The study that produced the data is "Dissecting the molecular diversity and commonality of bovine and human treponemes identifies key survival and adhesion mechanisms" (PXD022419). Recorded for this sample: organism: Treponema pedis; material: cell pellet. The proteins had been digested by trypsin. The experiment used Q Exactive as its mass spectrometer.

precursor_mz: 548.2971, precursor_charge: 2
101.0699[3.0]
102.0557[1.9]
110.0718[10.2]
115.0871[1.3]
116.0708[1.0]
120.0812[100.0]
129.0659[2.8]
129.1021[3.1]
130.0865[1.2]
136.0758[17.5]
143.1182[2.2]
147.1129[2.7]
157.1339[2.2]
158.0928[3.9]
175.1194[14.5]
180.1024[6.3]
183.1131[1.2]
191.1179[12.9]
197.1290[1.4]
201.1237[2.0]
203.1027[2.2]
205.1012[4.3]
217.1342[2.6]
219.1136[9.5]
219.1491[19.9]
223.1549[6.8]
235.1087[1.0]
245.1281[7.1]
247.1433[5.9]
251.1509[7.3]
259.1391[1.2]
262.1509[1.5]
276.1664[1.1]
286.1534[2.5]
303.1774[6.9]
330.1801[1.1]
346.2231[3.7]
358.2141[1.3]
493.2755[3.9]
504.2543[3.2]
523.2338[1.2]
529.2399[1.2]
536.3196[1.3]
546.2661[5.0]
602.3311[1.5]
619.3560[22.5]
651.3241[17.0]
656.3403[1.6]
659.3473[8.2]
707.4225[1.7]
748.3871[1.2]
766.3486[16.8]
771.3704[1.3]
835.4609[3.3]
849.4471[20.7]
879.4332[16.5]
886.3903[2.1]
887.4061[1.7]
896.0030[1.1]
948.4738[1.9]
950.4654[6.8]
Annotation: 102.0557 = E immonium, 120.0812 = F immonium, 158.0928 = y1-NH3+, 175.1194 = y1+, 183.1131 = internal VT-H2O, 201.1237 = internal VT, 219.1491 = a2+, 245.1281 = y2-NH3+, 247.1433 = b2+, 262.1509 = y2+, 330.1801 = b3-H2O+, 358.2141 = y3-NH3+, 602.3311 = y5-NH3+, 619.3560 = y5+, 849.4471 = y7+
Likeliest peptide: FVTEPFISR (prob. 99%)
Modified residues: none | Chemical formula: C52H78N12O14 | Mass error: +3.3 ppm | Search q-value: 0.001 | Protein: Methyl-accepting chemotaxis protein (TPE_2184, S6A1G6) | Observed mass: 1094.580 Da | Order not shown by the fragments: F1-V2, T3-E4, P5-I7
Likely also present: HLLEYDDVLNEQR, charge 3, m/z 548.61; its peaks: 251.1509 = b2+, 303.1774 = y2+, 493.2755 = b4+, 546.2661 = y4+, 656.3403 = b5+, 659.3473 = y5+, 771.3704 = b6+, 886.3903 = b7+